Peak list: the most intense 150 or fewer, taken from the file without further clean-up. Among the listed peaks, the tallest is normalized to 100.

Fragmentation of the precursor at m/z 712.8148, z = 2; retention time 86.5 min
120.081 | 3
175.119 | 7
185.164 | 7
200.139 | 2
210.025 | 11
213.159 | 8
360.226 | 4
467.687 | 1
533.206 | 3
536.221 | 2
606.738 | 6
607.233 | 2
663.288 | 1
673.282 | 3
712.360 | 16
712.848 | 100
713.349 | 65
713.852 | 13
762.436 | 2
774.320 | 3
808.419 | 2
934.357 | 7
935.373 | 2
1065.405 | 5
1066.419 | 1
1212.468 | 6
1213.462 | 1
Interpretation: VLFMC(cam)THNSC(cam)R
Reliability: firm
Mods: carbamidomethylation on C5 and carbamidomethylation on C10
Monoisotopic mass: 1423.6159 Da
Intensity explained: 24%
Species: Pseudomonas putida
Stretches of unproven order: N8-C10
Explained peaks:
- immonium F, 120.081
- y(1), 175.119
- a(2), 185.164
- b(2), 213.159
- b(3), 360.226
- y(7)^2, 467.687
- y(8)^2, 533.206
- y(4), 536.221
- y(9)^2, 606.738
- y(10)^2, 663.288
- y(5), 673.282
- y(6), 774.320
- y(7), 934.357
- y(8), 1065.405
- y(9), 1212.468
- y(9) M+1, 1213.462

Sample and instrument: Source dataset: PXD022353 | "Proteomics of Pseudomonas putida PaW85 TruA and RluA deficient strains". Material from Pseudomonas putida KT2440 was analysed. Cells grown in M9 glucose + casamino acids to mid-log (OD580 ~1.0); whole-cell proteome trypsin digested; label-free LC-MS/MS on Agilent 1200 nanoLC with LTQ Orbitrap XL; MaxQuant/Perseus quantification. Recorded for this sample: strain: PaW85 (KT2440 isogenic); material: whole cells; genotype: truA deletion; medium: M9 glucose + casamino acids; time: mid-log phase. The proteins were cleaved with trypsin. The mass spectrometer used for acquisition was LTQ Orbitrap XL.